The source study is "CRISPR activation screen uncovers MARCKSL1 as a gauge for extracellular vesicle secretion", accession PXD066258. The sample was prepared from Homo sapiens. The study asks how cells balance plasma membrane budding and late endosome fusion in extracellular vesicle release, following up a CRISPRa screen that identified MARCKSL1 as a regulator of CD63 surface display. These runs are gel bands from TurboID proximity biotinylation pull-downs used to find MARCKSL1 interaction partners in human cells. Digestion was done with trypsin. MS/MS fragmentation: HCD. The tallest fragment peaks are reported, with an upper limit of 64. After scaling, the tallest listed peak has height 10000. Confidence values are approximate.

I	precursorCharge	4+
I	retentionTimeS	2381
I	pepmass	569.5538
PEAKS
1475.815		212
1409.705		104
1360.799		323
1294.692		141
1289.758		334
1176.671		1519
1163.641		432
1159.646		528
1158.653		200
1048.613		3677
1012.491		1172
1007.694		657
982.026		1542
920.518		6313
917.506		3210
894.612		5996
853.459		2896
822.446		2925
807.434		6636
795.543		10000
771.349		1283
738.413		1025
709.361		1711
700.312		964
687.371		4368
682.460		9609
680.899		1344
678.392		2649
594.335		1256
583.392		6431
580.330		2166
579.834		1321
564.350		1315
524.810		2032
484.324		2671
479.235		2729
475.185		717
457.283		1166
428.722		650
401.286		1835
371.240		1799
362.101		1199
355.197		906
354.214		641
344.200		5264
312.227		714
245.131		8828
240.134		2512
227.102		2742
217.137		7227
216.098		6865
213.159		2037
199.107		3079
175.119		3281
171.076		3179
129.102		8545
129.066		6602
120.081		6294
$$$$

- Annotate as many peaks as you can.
  175.119 = y1; 216.098 = b2; 355.197 = int. PEK; 401.286 = y3; 524.810 = y8^2+; 564.350 = y4; 579.834 = y9-H2O^2+; 580.330 = y9-NH3^2+; 678.392 = y5; 680.899 = y11^2+; 687.371 = y17^3+; 700.312 = int. PEKTED; 738.413 = y12^2+; 807.434 = y6; 853.459 = y14^2+; 917.506 = y15^2+; 920.518 = y7; 982.026 = y16^2+; 1048.613 = y8; 1158.653 = y9-H2O; 1159.646 = y9-NH3; 1176.671 = y9; 1289.758 = y10; 1360.799 = y11; 1475.815 = y12

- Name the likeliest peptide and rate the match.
  TNPEKTEDALQKIENYLLR
Est. probability: 99%
Alternative assignments: none

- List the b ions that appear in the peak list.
  b2.